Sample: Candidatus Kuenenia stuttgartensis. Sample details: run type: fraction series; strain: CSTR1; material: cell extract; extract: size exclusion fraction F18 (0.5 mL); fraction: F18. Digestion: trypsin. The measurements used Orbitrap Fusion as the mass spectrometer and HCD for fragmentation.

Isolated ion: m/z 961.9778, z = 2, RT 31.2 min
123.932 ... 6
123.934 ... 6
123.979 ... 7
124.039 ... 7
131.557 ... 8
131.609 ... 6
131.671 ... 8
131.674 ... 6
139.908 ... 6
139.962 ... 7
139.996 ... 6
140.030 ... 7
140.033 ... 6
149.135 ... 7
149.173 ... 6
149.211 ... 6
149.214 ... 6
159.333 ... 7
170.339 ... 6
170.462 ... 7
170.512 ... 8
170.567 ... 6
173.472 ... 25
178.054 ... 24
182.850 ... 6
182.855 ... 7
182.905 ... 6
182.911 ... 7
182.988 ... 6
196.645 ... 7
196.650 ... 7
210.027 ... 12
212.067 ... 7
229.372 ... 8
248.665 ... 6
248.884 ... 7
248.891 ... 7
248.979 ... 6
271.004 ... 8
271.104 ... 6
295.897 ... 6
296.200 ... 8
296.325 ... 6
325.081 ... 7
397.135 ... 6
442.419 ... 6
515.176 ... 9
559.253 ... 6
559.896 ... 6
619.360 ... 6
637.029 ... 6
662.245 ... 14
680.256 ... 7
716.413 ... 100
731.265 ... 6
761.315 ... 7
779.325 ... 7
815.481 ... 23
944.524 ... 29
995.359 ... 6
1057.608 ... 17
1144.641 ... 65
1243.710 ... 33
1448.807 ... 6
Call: SDGTDGFVSLEVPPYLAR, probable
Mods: none; Elemental formula: C86H131N21O29; Calculated mass: 1921.9422 Da; Mass error: -0.6 ppm; Bonds covered: 7 of 17; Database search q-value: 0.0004; Source protein: Transaldolase (talA, Q1Q775); Position in protein: 98-115; Stretches of unproven order: S1-F7, P14-R18
Fragment assignments: {"y6": 716.413, "y10": 1144.641, "y11": 1243.710, "y8": 944.524, "y7": 815.481, "y9": 1057.608, "b7-18": 662.245, "b6-18": 515.176, "b8-18": 761.315, "b8": 779.325, "b7": 680.256, "y5": 619.360}